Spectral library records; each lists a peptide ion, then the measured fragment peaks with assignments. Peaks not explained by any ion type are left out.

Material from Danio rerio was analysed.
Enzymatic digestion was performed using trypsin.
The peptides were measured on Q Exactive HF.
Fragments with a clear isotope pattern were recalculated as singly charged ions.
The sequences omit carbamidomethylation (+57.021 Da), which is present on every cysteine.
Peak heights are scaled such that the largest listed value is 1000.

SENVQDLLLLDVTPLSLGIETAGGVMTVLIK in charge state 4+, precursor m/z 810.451
- m_z:227.176; height:54; assignment:LL internal
- m_z:229.119; height:114; assignment:DL internal
- m_z:260.196; height:72; assignment:y(2)
- m_z:280.166; height:39; assignment:VTP-H2O internal
- m_z:298.176; height:68; assignment:VTP internal
- m_z:331.125; height:117; assignment:b(3)
- m_z:342.205; height:118; assignment:DLL internal
- m_z:373.282; height:102; assignment:y(3)
- m_z:429.233; height:67; assignment:LDVT internal
- m_z:430.195; height:98; assignment:b(4)
- m_z:573.397; height:68; assignment:y(5)
- m_z:673.276; height:80; assignment:b(6)
- m_z:704.438; height:224; assignment:y(6)
- m_z:768.349; height:87; assignment:b(7)-H2O
- m_z:769.342; height:123; assignment:b(7)-NH3
- m_z:786.356; height:185; assignment:b(7)
- m_z:860.527; height:173; assignment:y(8)
- m_z:899.442; height:222; assignment:b(8)
- m_z:900.023; height:72; assignment:y(18)²⁺
- m_z:917.551; height:1000; assignment:y(9)
- m_z:950.549; height:99; assignment:y(19)²⁺
- m_z:988.579; height:199; assignment:y(10)
- m_z:994.527; height:104; assignment:b(9)-H2O
- m_z:995.510; height:95; assignment:b(9)-NH3
- m_z:1012.529; height:299; assignment:b(9)
- m_z:1089.634; height:202; assignment:y(11)
- m_z:1125.612; height:55; assignment:b(10)
- m_z:1218.668; height:257; assignment:y(12)
- m_z:1240.654; height:49; assignment:b(11)
- m_z:1388.779; height:128; assignment:y(14)
Confidence: very strong